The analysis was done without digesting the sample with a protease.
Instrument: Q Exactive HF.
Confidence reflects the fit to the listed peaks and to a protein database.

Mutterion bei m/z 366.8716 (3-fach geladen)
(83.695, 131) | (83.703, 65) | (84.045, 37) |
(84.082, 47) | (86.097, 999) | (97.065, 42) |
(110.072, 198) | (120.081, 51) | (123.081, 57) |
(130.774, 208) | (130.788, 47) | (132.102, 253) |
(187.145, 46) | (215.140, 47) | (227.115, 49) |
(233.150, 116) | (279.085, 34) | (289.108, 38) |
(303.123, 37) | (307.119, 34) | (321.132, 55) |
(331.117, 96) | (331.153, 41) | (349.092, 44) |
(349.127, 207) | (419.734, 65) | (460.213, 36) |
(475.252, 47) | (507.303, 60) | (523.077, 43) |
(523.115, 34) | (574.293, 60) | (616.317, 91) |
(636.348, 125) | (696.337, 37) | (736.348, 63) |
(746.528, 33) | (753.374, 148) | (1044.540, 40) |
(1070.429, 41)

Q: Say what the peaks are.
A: 84.05 immonium E-H2O; 86.10 immonium L/I; 110.07 immonium H; 132.10 y1; 215.14 y2-H2O; 227.12 b2-NH3; 233.15 y2; 460.21 b4; 475.25 b8-H2O++; 616.32 b5; 736.35 b6-NH3; 753.37 b6

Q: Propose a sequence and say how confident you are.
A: SRSERHLTL
Probability: 99%

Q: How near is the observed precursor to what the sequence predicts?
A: The calculated m/z comes out at 366.8720, for an error of -1.1 ppm.

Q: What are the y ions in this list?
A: y1 and y2.

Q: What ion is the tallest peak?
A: The identity of the m/z 86.097 peak is immonium L/I: the immonium ion of leucine or isoleucine.